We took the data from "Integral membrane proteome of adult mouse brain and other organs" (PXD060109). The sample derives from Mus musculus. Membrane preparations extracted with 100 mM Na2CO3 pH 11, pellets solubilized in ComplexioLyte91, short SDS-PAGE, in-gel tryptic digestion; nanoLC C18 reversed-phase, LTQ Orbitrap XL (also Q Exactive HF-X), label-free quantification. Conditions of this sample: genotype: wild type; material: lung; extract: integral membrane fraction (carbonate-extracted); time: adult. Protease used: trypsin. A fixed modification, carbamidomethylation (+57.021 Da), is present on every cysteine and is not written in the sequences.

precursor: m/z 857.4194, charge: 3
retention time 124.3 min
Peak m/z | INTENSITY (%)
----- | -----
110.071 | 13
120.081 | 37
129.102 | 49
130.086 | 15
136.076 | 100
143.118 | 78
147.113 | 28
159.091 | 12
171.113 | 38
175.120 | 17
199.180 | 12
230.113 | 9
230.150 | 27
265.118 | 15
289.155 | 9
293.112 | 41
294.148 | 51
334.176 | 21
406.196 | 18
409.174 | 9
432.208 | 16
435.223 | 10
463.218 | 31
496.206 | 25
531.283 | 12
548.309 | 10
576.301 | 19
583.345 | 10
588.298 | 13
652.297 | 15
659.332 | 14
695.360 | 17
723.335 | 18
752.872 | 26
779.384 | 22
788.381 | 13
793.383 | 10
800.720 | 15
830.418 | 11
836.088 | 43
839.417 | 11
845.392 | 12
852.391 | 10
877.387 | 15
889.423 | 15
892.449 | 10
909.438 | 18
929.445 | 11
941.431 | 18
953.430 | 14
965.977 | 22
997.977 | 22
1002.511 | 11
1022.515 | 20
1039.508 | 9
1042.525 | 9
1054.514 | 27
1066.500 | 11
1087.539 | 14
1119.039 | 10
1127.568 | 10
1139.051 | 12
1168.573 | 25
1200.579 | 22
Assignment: AVYELLKDRWDDLTEAGVSDM[+15.9949]K (confidence 99%)
Mods: oxidation on M21 | Precursor error: -0.3 ppm | Bonds covered: 15 of 21
Peak assignments: 136.076 [immonium Y], 143.118 [a2], 294.148 [y2], 129.102 [y1-H2O], 836.088 [parent-CH4SO+++], 293.112 [internal-YE], 171.113 [b2], 463.218 [b4], 147.113 [y1], 230.150 [y2-CH4SO], 1054.514 [y18++], 752.872 [b12++], 1168.573 [y20-CH4SO++], 496.206 [y4], 1200.579 [y20++], 997.977 [y17++], 965.977 [y17-CH4SO++], 334.176 [b3], 1022.515 [y18-CH4SO++], 576.301 [b5], 723.335 [y7], 909.438 [y16-CH4SO++], 941.431 [y16++], 406.196 [internal-YEL], 695.360 [b11++], 432.208 [y4-CH4SO], 800.720 [y20+++], 265.118 [internal-YE-CO], 652.297 [y6], 130.086 [y1-NH3], 889.423 [y9-CH4SO], 877.387 [y15++], 659.332 [y7-CH4SO], 953.430 [y9], 788.381 [y8-CH4SO], 588.298 [y6-CH4SO], 1139.051 [b20++], 159.091 [immonium W], 845.392 [y15-CH4SO++], 1002.511 [y10-CH4SO], 1066.500 [y10], 435.223 [a4], 1119.039 [y19++], 548.309 [a5], 409.174 [y3]